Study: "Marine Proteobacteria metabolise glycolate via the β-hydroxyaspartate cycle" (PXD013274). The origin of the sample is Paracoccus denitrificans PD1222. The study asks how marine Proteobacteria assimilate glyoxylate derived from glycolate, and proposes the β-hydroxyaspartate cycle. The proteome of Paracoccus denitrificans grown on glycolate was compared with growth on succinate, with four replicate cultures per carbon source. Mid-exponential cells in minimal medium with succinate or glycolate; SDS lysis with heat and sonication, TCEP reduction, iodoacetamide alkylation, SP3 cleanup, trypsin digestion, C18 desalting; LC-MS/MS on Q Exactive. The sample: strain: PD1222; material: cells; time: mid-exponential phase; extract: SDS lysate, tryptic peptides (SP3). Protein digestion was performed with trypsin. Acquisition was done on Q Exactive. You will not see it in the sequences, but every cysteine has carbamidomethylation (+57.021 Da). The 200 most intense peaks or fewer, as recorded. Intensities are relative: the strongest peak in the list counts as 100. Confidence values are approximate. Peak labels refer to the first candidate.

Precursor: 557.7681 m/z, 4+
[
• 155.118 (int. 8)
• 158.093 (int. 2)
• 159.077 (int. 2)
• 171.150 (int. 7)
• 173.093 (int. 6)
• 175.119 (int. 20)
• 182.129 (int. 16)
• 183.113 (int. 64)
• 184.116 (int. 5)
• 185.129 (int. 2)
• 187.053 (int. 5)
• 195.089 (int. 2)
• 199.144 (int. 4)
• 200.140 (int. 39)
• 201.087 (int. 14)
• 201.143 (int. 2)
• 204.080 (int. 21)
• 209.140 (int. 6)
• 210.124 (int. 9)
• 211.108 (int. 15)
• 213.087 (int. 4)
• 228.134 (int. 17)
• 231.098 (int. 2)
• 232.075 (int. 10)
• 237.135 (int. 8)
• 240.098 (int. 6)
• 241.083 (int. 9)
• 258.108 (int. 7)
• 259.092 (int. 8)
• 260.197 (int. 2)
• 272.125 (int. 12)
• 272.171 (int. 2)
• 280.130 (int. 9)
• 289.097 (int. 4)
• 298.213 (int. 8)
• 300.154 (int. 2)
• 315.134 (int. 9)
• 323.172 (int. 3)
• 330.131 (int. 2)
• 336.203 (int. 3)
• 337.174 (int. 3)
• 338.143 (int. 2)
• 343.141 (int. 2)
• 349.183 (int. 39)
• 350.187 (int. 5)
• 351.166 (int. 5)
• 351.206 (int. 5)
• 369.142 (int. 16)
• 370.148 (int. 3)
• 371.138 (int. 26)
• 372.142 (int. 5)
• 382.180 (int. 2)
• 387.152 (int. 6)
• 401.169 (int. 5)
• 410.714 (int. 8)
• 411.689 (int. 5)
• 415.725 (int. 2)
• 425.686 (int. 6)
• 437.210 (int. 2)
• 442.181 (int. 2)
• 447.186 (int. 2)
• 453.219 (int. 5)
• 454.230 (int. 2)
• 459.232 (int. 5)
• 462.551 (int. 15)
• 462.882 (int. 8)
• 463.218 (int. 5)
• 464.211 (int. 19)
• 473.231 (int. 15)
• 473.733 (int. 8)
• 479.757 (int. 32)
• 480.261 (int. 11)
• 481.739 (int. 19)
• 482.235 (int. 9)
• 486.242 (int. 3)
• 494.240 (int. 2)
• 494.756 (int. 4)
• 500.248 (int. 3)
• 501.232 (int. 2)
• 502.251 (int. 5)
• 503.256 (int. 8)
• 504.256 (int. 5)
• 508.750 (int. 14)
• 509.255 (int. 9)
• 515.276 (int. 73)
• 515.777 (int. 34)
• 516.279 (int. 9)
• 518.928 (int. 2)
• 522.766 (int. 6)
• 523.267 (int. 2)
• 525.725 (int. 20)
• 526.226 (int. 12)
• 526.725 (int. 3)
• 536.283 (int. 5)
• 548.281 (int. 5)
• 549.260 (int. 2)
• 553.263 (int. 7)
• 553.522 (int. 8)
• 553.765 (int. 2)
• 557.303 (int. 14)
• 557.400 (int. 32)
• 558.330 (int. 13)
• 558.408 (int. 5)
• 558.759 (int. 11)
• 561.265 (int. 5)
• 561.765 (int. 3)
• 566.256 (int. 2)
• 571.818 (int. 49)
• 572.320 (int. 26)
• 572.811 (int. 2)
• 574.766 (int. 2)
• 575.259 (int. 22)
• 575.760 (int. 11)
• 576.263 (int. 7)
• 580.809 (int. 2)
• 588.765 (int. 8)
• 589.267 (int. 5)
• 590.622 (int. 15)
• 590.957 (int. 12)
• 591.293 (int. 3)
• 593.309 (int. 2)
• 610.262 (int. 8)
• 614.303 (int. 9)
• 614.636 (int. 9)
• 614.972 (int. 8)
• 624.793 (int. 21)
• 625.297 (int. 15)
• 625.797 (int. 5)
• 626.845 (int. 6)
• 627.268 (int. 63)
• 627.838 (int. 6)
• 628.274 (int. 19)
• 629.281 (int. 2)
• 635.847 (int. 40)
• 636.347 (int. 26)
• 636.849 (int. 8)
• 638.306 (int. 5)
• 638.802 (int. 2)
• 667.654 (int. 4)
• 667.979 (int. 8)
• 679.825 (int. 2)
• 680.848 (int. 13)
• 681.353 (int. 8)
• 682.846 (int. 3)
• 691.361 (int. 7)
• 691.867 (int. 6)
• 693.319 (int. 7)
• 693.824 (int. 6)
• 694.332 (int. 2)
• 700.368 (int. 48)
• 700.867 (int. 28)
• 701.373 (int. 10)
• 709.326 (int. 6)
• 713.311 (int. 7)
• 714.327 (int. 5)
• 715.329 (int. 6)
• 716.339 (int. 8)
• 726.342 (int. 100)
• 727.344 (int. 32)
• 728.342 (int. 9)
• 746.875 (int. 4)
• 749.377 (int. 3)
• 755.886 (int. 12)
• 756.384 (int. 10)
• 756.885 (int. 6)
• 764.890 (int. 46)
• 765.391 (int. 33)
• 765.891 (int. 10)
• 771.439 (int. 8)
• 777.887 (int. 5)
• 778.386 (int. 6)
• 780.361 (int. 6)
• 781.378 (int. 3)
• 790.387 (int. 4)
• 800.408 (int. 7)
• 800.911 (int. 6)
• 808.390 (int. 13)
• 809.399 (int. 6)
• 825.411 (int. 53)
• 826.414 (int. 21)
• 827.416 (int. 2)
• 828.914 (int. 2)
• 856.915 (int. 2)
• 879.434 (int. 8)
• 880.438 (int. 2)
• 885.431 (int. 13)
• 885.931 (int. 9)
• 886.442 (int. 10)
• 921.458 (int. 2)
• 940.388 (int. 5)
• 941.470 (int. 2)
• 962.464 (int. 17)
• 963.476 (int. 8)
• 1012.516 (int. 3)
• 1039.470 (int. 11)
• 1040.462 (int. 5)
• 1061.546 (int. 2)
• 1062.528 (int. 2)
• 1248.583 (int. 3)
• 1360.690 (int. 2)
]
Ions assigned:
ion	m/z
y1 +R	175.119
y3 +SS	349.183
y4 +D	464.211
y5 +Y	627.268
y6 +V	726.342
y7 +V	825.411
y8 +H	962.464
y8 2+	481.739
y9 +V	1061.546
y10 2+ +V	580.809
y12 +AE	1360.690
y12 2+	680.848
y12 3+	454.230
y13 2+ +H	749.377
y14 2+ +G	777.887
y14 3+	518.928
y16 2+ +GT	856.915
y17 2+ +G	885.431
y17 3+	590.622
y18 3+ +A	614.303
b2 +QV	228.134
y1-NH3	158.093
y4-NH3	447.186
y7-NH3	808.390
b2-H2O	210.124
b2-NH3	211.108
b3-NH3	371.138
b4-NH3	442.181
b8-H2O	713.311
b9-H2O 2+	425.686
b11-H2O 2+	525.725
b12-H2O 2+	575.259
b13-H2O	1248.583
b13-H2O 2+	624.793
b14-H2O 2+	693.319
a2	200.140
prec-H2O 4+	553.263
internal-GT	159.077
internal-VV-CO	171.150
internal-AE-CO	173.093
internal-GH	195.089
internal-VV	199.144
internal-AE	201.087
internal-CA-CO	204.080
internal-VH-CO	209.140
internal-CA	232.075
internal-VH	237.135
internal-CAG	289.097
internal-AEV	300.154
internal-VVH	336.203
a2 isotope	201.143
y3 isotope	350.187
b3-NH3 isotope	372.142
b11-H2O 2+ isotope	526.226
b11-H2O 2+ 2nd isotope	526.725
b12-H2O 2+ isotope	575.760
b12-H2O 2+ 2nd isotope	576.263
y17 3+ isotope	590.957
y17 3+ 2nd isotope	591.293
y18 3+ isotope	614.636
y18 3+ 2nd isotope	614.972
b13-H2O 2+ isotope	625.297
b13-H2O 2+ 2nd isotope	625.797
y5 isotope	628.274
y5 2nd isotope	629.281
y12 2+ isotope	681.353
b14-H2O 2+ isotope	693.824
y6 isotope	727.344
y6 2nd isotope	728.342
y14 2+ isotope	778.386
y7-NH3 isotope	809.399
y7 isotope	826.414
y7 2nd isotope	827.416
y17 2+ isotope	885.931
y8 isotope	963.476
Candidates: {"QVCAGGTGHAEVVHVVYDSSR": "almost certain, 99%"}
Monoisotopic mass: 2227.0440 Da
Mass error: -0.3 ppm
Share of listed intensity explained: 44%
Cleavages seen: 16 of 20
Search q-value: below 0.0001
From protein: Peptide methionine sulfoxide reductase MsrA (msrA, A1AZN9)
Protein positions: 63-83
Protein's organism: Paracoccus denitrificans
Precursor neutral mass: 2227.043 Da